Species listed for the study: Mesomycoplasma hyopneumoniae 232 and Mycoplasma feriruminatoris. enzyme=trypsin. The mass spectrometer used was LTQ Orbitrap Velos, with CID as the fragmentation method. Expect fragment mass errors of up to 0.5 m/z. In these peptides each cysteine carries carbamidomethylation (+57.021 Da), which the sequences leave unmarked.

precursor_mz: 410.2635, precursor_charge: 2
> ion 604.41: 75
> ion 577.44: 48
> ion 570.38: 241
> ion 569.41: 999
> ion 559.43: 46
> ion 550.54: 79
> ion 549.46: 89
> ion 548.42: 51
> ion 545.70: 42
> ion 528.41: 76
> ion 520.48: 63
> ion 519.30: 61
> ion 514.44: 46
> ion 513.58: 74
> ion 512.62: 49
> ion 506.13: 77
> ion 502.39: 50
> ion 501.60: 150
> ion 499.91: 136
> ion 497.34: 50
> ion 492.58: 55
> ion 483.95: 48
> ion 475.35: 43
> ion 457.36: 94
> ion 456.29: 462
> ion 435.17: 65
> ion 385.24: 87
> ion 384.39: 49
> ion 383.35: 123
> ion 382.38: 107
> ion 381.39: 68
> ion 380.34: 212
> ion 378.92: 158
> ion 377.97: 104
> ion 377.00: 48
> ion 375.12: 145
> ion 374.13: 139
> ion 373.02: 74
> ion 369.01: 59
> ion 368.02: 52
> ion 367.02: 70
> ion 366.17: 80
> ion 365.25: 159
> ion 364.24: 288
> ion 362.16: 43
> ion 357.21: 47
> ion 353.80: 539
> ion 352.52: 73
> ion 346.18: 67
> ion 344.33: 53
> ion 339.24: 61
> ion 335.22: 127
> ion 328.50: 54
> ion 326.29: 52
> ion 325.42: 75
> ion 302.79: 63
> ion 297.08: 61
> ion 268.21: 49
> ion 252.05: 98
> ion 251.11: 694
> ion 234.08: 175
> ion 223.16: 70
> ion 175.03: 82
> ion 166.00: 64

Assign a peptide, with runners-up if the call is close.
LHIAIPR
How sure: 99%

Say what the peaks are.
175.03 y1, 385.24 y3, 456.29 y4, 569.41 y5, 353.80 y6++, 251.11 b2, 364.24 b3, 548.42 b5, 346.18 b3-H2O, 223.16 a2, 457.36 y4 iso1, 570.38 y5 iso1

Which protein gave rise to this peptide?
Large ribosomal subunit protein uL5 (rplE, Q601K2, Mesomycoplasma hyopneumoniae), residues 104 to 110.

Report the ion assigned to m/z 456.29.
It is y4 at m/z 456.29: the last 4 residues (AIPR), charge 1+.

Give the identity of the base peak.
m/z 569.41 is identified as y5, representing the last 5 residues (IAIPR), charge 1+.

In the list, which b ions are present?
b2, b3 and b5.